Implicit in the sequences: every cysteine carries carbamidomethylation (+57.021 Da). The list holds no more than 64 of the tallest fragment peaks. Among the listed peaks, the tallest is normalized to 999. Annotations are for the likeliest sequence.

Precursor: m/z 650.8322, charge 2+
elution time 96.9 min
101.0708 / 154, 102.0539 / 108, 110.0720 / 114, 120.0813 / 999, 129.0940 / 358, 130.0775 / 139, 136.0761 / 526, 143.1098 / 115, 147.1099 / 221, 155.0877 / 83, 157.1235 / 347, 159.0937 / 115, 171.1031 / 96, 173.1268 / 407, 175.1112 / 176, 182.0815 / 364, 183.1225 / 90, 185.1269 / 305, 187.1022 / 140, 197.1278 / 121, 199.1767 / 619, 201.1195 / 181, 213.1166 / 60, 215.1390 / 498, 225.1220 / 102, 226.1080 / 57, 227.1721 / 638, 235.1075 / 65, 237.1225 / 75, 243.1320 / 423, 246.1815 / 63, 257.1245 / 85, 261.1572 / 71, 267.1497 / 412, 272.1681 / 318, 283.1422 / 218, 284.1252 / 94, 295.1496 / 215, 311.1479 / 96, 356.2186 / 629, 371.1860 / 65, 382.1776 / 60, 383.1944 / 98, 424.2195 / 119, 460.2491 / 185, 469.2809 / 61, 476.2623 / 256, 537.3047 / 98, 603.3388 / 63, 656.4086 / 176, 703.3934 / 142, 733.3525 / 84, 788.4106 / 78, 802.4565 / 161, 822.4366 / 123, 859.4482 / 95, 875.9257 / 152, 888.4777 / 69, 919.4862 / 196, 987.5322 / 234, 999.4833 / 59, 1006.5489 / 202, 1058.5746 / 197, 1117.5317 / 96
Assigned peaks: 261.1572 y2; 424.2195 y3; 537.3047 y4; 822.4366 y7; 919.4862 y8; 460.2491 y8^2; 295.1496 b2; 382.1776 b3; 859.4482 b8-H2O; 267.1497 a2; 284.1252 int PGE; 383.1944 int PGEV; 102.0539 immonium E; 120.0813 immonium F; 136.0761 immonium Y
Putative IDs:
* FFSPGEVIYNK, strong, 90%
PTMs: none; Chemical formula: C63H89N13O17; Mass error: -0.1 ppm; Intensity explained: 26%; Bond coverage: 6 of 10; Protein: Mucin-5B (MUC5B, Q9HC84); Observed mass: 1299.650 Da; Residues the ladder does not order: G5-V7, N10-K11

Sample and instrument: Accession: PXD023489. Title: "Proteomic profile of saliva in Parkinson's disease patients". Source organism: Homo sapiens. Sample details: material: saliva. Digestion of the proteins employed trypsin. Acquisition was done on Q Exactive.